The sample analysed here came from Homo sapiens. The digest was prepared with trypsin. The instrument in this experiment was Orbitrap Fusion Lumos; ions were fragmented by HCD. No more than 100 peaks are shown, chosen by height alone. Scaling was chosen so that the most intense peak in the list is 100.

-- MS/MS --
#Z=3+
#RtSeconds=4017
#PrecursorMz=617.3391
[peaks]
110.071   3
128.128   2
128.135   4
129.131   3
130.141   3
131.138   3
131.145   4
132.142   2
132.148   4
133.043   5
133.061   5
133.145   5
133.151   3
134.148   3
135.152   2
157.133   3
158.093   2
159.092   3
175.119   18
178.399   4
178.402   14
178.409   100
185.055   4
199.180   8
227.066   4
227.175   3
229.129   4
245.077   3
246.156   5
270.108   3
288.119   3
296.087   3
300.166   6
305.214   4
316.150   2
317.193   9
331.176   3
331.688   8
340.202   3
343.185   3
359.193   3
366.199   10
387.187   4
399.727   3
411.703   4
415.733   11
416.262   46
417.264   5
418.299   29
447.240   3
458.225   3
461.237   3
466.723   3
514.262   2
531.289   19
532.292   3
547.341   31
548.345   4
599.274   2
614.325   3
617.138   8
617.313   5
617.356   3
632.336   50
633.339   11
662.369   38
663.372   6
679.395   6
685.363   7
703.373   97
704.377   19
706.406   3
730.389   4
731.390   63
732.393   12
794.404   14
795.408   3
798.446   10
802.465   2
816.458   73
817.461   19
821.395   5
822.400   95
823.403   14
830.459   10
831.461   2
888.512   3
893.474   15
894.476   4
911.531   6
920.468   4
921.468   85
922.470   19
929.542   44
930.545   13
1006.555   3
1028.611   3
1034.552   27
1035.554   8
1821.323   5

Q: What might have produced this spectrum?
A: (tmtpro)-LEDC(cam)VLLATDVAAR
Chance of being right: 99%

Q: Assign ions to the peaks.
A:
y1	175.119
y2	246.156
y3	317.193
y4	416.262
y5	531.289
y6	632.336
y7	703.373
y8	816.458
y9	929.542
y10	1028.611
b1	418.299
b2	547.341
b3	662.369
b4	822.400
b5	921.468
b6	1034.552
y1-NH3	158.093
y2-NH3	229.129
y3-NH3	300.166
y5-NH3	514.262
y6-H2O	614.325
y7-H2O	685.363
y7-H2O^2+	343.185
y8-H2O	798.446
y8-H2O^2+	399.727
y9-H2O	911.531
a4	794.404
a5	893.474
a6	1006.555
internal LL-CO	199.180
internal ED-H2O	227.066
internal LL	227.175
internal ED	245.077
internal ATD-H2O	270.108
internal ATD	288.119
internal TDV	316.150
internal ATDV	387.187
imm(C(cam))	133.043
intact tag	305.214
reporter	128.128
reporter	128.135
reporter	129.131
reporter	130.141
reporter	131.138
reporter	131.145
reporter	132.142
reporter	132.148
reporter	133.145
reporter	133.151
reporter	134.148
reporter	135.152
y4 13C	417.264
y5 13C	532.292
b2 13C	548.345
y6 13C	633.339
b3 13C	663.372
y7 13C	704.377
a4 13C	795.408
y8 13C	817.461
b4 13C	823.403
a5 13C	894.476
b5 13C	922.470
y9 13C	930.545
b6 13C	1035.554

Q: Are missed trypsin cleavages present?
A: It has none.

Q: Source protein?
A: ATP-dependent RNA helicase DDX24 (DDX24, Q9GZR7), residues 636 to 649.

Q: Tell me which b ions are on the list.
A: b1, b2, b3, b4, b5 and b6.